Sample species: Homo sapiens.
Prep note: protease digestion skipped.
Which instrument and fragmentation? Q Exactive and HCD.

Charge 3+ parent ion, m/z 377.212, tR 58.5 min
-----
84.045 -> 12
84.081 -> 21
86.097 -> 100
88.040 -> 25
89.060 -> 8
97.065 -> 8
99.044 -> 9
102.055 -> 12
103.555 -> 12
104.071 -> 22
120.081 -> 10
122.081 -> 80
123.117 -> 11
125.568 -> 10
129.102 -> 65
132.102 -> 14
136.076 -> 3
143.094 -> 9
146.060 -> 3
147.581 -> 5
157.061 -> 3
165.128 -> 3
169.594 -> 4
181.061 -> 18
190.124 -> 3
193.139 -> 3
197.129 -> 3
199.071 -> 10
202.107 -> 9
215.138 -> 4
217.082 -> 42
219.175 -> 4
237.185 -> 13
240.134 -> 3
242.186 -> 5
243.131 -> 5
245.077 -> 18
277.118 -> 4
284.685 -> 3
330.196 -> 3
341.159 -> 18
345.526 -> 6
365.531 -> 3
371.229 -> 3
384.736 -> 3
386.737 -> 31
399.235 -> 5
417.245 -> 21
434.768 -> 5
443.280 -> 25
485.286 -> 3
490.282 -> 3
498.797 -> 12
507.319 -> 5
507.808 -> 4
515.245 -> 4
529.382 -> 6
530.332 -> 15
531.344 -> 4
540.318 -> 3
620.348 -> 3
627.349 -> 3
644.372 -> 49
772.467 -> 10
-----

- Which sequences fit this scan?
  DEIKNLREL, 99%

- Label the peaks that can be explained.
  86.097 (imm(L/I)), 644.372 (y5), 217.082 (a2), 386.737 (y6^2+), 88.040 (a1), 443.280 (y7^2+), 84.081 (imm(K-NH3)), 417.245 (y3), 245.077 (b2), 530.332 (y4), 132.102 (y1), 84.045 (imm(E-H2O)), 102.055 (imm(E)), 498.797 (y8-H2O^2+), 772.467 (y6), 243.131 (y2-H2O), 434.768 (y7-NH3^2+), 242.186 (internal-IK), 399.235 (y3-H2O), 627.349 (y5-NH3), 371.229 (internal-EIK)

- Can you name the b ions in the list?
  b2.

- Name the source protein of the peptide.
  LON peptidase N-terminal domain and RING finger protein 1 (LONRF1, Q17RB8), residues 675 to 683.

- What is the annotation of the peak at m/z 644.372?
  m/z 644.372 is y5: the last 5 residues (NLREL), charge 1+.